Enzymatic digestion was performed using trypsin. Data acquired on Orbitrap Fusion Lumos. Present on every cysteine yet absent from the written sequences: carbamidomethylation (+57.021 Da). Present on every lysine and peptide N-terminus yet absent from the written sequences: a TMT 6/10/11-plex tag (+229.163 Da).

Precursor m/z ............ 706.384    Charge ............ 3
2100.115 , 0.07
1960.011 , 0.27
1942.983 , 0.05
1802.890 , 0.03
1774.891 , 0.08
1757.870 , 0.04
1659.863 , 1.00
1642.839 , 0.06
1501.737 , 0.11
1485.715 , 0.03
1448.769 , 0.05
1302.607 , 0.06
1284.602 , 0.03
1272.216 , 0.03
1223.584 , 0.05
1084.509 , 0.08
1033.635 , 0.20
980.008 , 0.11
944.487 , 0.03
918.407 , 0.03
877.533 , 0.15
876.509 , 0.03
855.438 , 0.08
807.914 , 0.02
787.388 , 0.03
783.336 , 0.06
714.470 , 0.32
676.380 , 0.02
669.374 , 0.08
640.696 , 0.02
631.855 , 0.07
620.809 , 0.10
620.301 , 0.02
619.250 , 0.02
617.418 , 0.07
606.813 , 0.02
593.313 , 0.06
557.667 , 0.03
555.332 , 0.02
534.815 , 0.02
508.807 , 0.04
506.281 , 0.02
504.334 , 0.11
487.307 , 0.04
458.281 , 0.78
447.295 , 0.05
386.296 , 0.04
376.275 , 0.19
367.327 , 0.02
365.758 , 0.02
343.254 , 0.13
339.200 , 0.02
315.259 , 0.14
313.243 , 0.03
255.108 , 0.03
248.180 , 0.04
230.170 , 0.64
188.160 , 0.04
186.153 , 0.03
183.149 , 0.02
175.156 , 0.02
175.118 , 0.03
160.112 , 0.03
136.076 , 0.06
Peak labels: immonium Y at 136.076, tag ion at 230.170, a1 at 315.259, internal PLQ at 339.200, b1 at 343.254, y1 at 376.275, b2 at 458.281, y2-NH3 at 487.307, y2 at 504.334, y6-NH3 2+ at 508.807, b3 at 555.332, y3 at 617.418, b9 2+ at 620.809, y8 2+ at 631.855, b4 at 669.374, y4 at 714.470, b6 at 855.438, y5 at 877.533, y6 at 1033.635, b8 at 1084.509, b9-NH3 at 1223.584, y10 at 1448.769, y12-NH3 at 1642.839, y12 at 1659.863, y13-NH3 at 1757.870, y13 at 1774.891
Possible sequences:
* IDPNGENDRYPLQK, very high
Chemical formula: C87[13C]8H151N23[15N]2O29 | Calculated monoisotopic mass: 2116.1319 Da | Cleavages seen: 11 of 13